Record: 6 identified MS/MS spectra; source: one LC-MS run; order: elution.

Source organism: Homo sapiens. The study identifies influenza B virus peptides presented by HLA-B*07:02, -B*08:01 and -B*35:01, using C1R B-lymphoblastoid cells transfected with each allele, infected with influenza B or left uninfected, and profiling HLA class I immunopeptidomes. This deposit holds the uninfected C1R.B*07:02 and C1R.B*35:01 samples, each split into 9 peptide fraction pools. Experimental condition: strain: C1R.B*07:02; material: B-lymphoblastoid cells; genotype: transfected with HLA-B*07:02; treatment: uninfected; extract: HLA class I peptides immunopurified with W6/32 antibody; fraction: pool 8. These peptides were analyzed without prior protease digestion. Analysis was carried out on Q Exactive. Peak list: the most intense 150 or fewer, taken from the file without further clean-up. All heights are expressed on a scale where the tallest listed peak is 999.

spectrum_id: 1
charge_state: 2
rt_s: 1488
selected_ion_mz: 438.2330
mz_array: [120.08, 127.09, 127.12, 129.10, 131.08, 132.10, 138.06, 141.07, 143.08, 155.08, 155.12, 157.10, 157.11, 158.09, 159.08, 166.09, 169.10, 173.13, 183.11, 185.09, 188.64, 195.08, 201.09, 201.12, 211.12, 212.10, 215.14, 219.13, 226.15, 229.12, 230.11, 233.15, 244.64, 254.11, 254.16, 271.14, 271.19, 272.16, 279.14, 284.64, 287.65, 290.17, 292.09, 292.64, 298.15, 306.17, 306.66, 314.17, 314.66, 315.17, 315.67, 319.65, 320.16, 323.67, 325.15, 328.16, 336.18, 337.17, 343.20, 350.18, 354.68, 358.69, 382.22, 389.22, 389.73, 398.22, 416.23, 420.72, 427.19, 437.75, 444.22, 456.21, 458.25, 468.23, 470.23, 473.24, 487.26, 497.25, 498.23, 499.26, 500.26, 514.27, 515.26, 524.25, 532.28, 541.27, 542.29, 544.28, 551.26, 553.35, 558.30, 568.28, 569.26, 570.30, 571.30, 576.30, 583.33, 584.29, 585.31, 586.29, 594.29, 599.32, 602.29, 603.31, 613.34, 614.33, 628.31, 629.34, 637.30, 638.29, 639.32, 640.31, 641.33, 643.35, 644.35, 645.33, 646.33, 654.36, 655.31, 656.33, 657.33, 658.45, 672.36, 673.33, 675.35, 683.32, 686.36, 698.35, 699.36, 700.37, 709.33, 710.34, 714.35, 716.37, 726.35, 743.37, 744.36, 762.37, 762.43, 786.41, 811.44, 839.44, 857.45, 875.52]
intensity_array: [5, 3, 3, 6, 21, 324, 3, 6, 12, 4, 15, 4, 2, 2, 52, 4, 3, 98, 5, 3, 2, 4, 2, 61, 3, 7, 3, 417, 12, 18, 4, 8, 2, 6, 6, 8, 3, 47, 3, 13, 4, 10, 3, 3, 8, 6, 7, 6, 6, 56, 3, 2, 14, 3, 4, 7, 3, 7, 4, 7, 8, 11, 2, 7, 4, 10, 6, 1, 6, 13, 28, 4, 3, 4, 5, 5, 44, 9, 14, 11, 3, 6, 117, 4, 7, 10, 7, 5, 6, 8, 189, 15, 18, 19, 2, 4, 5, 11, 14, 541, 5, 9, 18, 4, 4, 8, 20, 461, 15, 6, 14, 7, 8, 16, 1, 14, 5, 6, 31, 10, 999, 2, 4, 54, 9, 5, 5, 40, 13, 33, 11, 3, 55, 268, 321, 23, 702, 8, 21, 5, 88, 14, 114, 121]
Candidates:
1. SAREAAASL (high)
Species: Homo sapiens
Assignments: 132.10 -> y1 | 219.13 -> y2 | 290.17 -> y3 | 159.08 -> b2 | 315.17 -> b3 | 444.22 -> b4 | 515.26 -> b5 | 586.29 -> b6 | 657.33 -> b7 | 744.36 -> b8 | 201.12 -> y2-H2O | 272.16 -> y3-H2O | 343.20 -> y4-H2O | 141.07 -> b2-H2O | 298.15 -> b3-NH3 | 427.19 -> b4-NH3 | 497.25 -> b5-H2O | 498.23 -> b5-NH3 | 568.28 -> b6-H2O | 569.26 -> b6-NH3 | 284.64 -> b6-H2O++ | 639.32 -> b7-H2O | 640.31 -> b7-NH3 | 320.16 -> b7-H2O++ | 726.35 -> b8-H2O | 131.08 -> a2 | 416.23 -> a4 | 487.26 -> a5 | 558.30 -> a6 | 629.34 -> a7 | 716.37 -> a8 | 143.08 -> int AA | 201.09 -> int EA | 212.10 -> int AAS-H2O | 230.11 -> int AAS

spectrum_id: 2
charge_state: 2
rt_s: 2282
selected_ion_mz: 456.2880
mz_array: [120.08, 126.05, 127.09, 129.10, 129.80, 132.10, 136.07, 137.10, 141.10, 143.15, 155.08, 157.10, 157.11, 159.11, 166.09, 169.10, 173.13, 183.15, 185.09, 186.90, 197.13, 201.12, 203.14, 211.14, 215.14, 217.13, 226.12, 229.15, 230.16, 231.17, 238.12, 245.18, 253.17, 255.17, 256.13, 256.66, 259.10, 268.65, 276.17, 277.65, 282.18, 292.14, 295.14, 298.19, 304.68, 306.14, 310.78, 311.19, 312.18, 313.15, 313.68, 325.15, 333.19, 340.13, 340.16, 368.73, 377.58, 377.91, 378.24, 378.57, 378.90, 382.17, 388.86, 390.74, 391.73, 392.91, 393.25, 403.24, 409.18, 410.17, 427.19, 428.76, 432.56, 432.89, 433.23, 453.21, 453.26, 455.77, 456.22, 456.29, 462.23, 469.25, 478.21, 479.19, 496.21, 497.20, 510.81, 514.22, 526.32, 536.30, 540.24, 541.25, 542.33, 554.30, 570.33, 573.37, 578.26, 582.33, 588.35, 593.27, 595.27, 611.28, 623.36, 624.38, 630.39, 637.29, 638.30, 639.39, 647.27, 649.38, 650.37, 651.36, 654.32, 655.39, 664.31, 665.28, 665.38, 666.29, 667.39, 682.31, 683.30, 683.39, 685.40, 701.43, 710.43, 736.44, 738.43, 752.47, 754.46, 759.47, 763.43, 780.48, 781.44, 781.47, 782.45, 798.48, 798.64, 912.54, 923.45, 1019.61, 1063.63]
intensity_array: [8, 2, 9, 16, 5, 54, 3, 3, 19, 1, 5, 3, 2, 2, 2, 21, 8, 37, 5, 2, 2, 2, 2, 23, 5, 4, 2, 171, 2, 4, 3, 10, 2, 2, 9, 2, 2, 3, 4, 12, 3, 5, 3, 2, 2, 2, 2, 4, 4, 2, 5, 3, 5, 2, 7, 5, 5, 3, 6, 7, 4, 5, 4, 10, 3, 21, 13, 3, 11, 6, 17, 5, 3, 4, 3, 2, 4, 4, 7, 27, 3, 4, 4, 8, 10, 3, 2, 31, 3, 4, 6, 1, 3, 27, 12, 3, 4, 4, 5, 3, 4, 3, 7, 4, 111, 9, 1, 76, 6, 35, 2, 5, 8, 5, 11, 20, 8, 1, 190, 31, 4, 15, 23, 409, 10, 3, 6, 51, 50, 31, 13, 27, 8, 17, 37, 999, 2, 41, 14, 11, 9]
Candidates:
1. LPAGRATLL (high)
Species: Homo sapiens
Assignments: 132.10 -> y1 | 245.18 -> y2 | 573.37 -> y5 | 630.39 -> y6 | 701.43 -> y7 | 798.48 -> y8 | 211.14 -> b2 | 282.18 -> b3 | 667.39 -> b7 | 780.48 -> b8 | 390.74 -> b8++ | 649.38 -> b7-H2O | 183.15 -> a2 | 639.39 -> a7 | 752.47 -> a8 | 141.10 -> int PA-CO | 169.10 -> int PA | 197.13 -> int TL-H2O | 215.14 -> int TL | 226.12 -> int PAG | 554.30 -> int PAGRAT
Another precursor seems to contribute: GPGTRLTVL (2+), giving 155.08 -> b2 | 231.17 -> y2 | 313.15 -> b4 | 469.25 -> b5 | 759.47 -> y7 | 782.45 -> b8

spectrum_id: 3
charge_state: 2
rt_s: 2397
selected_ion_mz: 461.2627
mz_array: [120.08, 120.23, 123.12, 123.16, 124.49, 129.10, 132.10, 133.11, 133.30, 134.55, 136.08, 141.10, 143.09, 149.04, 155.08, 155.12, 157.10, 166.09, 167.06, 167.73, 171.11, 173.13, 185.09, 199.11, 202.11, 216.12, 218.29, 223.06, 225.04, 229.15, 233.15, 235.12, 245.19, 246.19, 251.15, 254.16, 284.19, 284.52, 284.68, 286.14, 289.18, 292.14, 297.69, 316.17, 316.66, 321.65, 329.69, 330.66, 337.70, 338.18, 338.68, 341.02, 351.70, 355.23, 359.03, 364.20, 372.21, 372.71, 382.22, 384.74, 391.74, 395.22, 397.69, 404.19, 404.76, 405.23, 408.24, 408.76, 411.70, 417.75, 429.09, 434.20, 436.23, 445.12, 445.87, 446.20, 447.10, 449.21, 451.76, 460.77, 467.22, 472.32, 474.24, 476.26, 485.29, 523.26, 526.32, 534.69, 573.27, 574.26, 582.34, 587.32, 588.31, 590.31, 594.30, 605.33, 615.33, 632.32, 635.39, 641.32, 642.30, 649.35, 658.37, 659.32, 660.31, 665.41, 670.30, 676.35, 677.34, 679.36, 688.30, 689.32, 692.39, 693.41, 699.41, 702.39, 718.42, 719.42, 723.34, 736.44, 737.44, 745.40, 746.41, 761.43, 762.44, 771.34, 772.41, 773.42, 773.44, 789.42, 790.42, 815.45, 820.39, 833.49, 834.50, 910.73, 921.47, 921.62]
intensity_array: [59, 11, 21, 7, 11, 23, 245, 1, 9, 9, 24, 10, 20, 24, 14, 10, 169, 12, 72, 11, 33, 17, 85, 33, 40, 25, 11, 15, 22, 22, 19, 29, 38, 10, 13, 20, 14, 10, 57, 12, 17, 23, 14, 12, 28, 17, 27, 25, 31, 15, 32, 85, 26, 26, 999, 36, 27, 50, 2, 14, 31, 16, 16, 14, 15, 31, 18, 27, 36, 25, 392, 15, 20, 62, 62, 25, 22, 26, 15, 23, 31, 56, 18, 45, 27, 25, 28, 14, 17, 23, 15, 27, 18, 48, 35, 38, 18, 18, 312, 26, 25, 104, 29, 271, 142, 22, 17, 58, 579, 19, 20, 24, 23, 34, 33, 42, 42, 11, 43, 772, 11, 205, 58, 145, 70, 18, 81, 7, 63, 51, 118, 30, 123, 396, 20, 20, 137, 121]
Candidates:
1. GPHLANSIL (high)
Species: Homo sapiens
Assignments: 132.10 -> y1 | 245.19 -> y2 | 155.08 -> b2 | 292.14 -> b3 | 405.23 -> b4 | 476.26 -> b5 | 590.31 -> b6 | 677.34 -> b7 | 790.42 -> b8 | 573.27 -> b6-NH3 | 659.32 -> b7-H2O | 660.31 -> b7-NH3 | 330.66 -> b7-NH3++ | 772.41 -> b8-H2O | 649.35 -> a7 | 436.23 -> int HLAN | 133.11 -> y1 isotope | 246.19 -> y2 isotope | 773.42 -> b8-H2O isotope

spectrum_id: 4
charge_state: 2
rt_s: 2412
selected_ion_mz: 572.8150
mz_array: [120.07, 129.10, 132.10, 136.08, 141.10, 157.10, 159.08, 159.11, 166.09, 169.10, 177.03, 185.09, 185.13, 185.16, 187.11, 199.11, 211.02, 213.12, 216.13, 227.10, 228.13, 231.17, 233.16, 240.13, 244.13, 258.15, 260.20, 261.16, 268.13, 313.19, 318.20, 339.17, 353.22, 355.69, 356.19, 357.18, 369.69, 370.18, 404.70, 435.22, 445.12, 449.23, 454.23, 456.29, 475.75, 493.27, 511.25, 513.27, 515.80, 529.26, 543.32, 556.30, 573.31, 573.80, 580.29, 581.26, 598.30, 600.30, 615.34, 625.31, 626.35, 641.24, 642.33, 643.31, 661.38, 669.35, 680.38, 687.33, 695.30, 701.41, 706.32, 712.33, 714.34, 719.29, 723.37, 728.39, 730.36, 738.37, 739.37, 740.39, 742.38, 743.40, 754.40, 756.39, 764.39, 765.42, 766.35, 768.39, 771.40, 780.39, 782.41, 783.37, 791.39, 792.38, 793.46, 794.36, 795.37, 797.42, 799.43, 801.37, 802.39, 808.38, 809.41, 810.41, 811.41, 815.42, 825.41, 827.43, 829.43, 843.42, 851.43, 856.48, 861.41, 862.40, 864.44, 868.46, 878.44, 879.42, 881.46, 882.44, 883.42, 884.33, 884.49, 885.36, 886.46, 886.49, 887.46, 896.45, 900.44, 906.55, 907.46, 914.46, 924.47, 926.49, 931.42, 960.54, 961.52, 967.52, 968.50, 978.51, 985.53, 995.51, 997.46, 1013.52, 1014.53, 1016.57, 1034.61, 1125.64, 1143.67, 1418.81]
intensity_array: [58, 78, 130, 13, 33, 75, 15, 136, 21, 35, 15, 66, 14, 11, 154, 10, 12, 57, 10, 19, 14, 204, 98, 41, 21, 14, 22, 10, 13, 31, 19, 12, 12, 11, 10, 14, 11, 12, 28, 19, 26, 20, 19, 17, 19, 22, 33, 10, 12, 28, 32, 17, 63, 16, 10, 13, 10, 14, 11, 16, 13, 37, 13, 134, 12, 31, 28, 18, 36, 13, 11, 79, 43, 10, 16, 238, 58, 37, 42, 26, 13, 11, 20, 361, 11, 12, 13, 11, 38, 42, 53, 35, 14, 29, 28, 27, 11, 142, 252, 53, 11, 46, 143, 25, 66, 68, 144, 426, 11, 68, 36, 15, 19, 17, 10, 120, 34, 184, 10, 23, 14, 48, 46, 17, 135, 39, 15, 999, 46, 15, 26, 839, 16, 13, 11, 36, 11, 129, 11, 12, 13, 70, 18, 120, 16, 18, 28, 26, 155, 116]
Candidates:
1. SPSKENIASVL (high)
Species: Homo sapiens
Assignments: 132.10 -> y1 | 231.17 -> y2 | 318.20 -> y3 | 960.54 -> y9 | 185.09 -> b2 | 529.26 -> b5 | 643.31 -> b6 | 756.39 -> b7 | 827.43 -> b8 | 914.46 -> b9 | 1013.52 -> b10 | 856.48 -> y8-NH3 | 511.25 -> b5-H2O | 738.37 -> b7-H2O | 739.37 -> b7-NH3 | 369.69 -> b7-H2O++ | 370.18 -> b7-NH3++ | 809.41 -> b8-H2O | 896.45 -> b9-H2O | 995.51 -> b10-H2O | 157.10 -> a2 | 244.13 -> a3 | 728.39 -> a7 | 799.43 -> a8 | 886.46 -> a9 | 985.53 -> a10 | 159.08 -> int AS | 159.11 -> int SV-CO | 169.10 -> int SV-H2O | 185.13 -> int IA | 187.11 -> int SV | 216.13 -> int SK | 228.13 -> int NI | 240.13 -> int KE-H2O | 258.15 -> int KE | 313.19 -> int PSK | 339.17 -> int ENI-H2O | 357.18 -> int ENI | 810.41 -> b8-H2O isotope | 887.46 -> a9 isotope | 1014.53 -> b10 isotope

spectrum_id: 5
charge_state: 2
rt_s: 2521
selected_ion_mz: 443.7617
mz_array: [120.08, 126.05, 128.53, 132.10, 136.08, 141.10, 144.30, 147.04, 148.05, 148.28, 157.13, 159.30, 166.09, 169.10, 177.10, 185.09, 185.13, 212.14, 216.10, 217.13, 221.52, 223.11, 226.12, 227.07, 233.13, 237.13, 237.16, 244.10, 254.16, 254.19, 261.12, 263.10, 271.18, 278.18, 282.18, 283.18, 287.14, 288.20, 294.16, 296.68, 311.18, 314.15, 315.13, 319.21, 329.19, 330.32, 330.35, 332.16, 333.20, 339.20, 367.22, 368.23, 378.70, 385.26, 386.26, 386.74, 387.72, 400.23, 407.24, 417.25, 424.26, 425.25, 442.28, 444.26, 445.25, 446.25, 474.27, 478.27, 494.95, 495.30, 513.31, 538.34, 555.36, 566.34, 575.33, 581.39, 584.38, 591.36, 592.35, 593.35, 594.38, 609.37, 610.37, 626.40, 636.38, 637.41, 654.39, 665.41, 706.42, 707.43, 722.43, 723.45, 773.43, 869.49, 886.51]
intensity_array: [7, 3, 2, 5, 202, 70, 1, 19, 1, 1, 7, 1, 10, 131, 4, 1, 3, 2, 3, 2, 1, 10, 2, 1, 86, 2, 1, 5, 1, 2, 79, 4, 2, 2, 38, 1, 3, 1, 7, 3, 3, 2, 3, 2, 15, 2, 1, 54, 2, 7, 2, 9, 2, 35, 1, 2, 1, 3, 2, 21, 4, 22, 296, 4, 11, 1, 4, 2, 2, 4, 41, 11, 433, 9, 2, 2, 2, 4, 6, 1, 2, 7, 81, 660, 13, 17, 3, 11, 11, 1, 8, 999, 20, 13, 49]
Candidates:
1. YPALGPRL (high)
Species: Homo sapiens
Assignments: 132.10 -> y1 | 288.20 -> y2 | 385.26 -> y3 | 555.36 -> y5 | 278.18 -> y5++ | 626.40 -> y6 | 723.45 -> y7 | 261.12 -> b2 | 332.16 -> b3 | 271.18 -> y2-NH3 | 368.23 -> y3-NH3 | 424.26 -> y4-H2O | 425.25 -> y4-NH3 | 538.34 -> y5-NH3 | 609.37 -> y6-NH3 | 706.42 -> y7-NH3 | 314.15 -> b3-H2O | 233.13 -> a2 | 886.51 -> precursor | 141.10 -> int PA-CO | 157.13 -> int AL-CO | 169.10 -> int PA | 185.13 -> int AL | 254.16 -> int PR | 282.18 -> int PAL | 311.18 -> int GPR | 339.20 -> int PALG | 592.35 -> int PALGPR | 136.08 -> imm. Y | 283.18 -> int PAL isotope | 386.26 -> y3 isotope | 707.43 -> y7-NH3 isotope

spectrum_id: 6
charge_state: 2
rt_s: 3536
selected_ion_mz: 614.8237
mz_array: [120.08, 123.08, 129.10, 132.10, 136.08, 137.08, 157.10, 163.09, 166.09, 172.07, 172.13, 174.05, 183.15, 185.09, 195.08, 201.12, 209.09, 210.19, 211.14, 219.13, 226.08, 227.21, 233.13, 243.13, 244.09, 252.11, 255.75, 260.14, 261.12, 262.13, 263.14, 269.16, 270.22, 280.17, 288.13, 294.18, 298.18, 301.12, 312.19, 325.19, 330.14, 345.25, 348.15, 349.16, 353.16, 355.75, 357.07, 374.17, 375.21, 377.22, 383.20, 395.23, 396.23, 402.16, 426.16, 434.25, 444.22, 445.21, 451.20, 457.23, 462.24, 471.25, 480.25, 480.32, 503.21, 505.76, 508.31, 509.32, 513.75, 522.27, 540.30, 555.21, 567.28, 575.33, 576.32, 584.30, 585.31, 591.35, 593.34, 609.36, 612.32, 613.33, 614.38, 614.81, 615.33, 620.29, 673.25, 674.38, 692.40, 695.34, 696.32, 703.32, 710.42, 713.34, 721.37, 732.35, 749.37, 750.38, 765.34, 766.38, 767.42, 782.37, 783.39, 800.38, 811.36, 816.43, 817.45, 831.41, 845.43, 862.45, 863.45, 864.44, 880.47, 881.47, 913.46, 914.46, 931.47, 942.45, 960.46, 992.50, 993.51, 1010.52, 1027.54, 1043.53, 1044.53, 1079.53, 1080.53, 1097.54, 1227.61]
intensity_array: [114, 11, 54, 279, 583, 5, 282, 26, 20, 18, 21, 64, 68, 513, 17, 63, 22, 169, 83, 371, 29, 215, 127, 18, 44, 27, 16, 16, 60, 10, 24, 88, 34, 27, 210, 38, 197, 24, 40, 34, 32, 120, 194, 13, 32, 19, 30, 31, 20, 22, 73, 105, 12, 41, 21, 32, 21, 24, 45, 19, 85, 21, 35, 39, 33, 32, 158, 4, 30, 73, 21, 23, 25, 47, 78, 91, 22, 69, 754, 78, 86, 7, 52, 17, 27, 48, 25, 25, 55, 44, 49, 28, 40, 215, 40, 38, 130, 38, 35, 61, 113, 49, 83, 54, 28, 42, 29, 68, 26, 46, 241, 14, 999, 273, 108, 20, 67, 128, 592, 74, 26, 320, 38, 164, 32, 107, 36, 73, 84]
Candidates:
1. SPLPLTTGNESL (very high)
Species: Homo sapiens
Assignments: 132.10 -> y1 | 219.13 -> y2 | 620.29 -> y6 | 931.47 -> y9 | 185.09 -> b2 | 298.18 -> b3 | 395.23 -> b4 | 508.31 -> b5 | 609.36 -> b6 | 1010.52 -> b10 | 1097.54 -> b11 | 201.12 -> y2-H2O | 703.32 -> y7-H2O | 913.46 -> y9-H2O | 280.17 -> b3-H2O | 377.22 -> b4-H2O | 591.35 -> b6-H2O | 692.40 -> b7-H2O | 992.50 -> b10-H2O | 1079.53 -> b11-H2O | 157.10 -> a2 | 480.32 -> a5 | 294.18 -> int PLT-H2O | 301.12 -> int GNE | 312.19 -> int PLT | 374.17 -> int TTGN | 402.16 -> int TGNE | 584.30 -> int PLTTGN | 396.23 -> b4 isotope | 509.32 -> b5 isotope | 585.31 -> int PLTTGN isotope | 993.51 -> b10-H2O isotope | 1080.53 -> b11-H2O isotope